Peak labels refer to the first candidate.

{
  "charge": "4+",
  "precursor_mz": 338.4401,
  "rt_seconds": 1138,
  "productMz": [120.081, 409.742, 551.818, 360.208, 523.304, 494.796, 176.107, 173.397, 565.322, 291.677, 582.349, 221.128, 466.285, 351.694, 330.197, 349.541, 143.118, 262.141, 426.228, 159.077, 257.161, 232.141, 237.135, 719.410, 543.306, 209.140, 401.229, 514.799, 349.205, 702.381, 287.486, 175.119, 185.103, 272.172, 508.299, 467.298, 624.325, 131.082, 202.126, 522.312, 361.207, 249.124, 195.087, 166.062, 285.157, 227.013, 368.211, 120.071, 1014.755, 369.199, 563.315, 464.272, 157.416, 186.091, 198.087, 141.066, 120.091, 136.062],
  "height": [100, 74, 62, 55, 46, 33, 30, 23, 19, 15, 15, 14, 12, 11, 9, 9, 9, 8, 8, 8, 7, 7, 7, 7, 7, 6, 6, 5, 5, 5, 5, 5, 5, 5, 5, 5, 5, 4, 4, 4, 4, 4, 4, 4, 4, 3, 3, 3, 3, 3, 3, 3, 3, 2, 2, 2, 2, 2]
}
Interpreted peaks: y1 +R = 175.119 | y2 +P = 272.172 | y5 +GPR = 582.349 | y5²⁺ = 291.677 | y6 +H = 719.410 | y6²⁺ = 360.208 | y7²⁺ +V = 409.742 | y8²⁺ +I = 466.285 | y9²⁺ +G = 494.796 | y9³⁺ = 330.197 | y10²⁺ +G = 523.304 | y10³⁺ = 349.205 | y11²⁺ +G = 551.818 | y11³⁺ = 368.211 | b2 +FT = 249.124 | y4-NH3 = 508.299 | y5-NH3 = 565.322 | y6-NH3 = 702.381 | y6-NH3²⁺ = 351.694 | y7-NH3²⁺ = 401.229 | y10-NH3²⁺ = 514.799 | y11-NH3²⁺ = 543.306 | a2 = 221.128 | int. TG-CO = 131.082 | int. TG-H2O = 141.066 | int. TG = 159.077 | int. HG = 195.087 | int. VH-CO = 209.140 | int. VH = 237.135 | int. GGGI = 285.157 | immonium F = 120.081
Proposed peptide: FTGGGIVHGPRPR
Probability correct: 0.99
Other candidates: none
Modifications: none
Precursor error: -0.3 ppm
Intensity explained: 77%
Cleavages seen: 9 of 12
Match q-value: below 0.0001
Protein: Large ribosomal subunit protein uL4 (rplD, A0A0D8FWT1)
Species: Ferrimicrobium acidiphilum

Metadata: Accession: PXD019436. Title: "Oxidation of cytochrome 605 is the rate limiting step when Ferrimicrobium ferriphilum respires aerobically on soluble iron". The sample is from Ferrimicrobium acidiphilum DSM 19497. Recorded for this sample: run type: fraction series; strain: DSM 19497; material: cells; fraction: basic reverse phase fraction 10. Protein cleavage by trypsin. MS2 spectra: HCD, acquired on Orbitrap Fusion.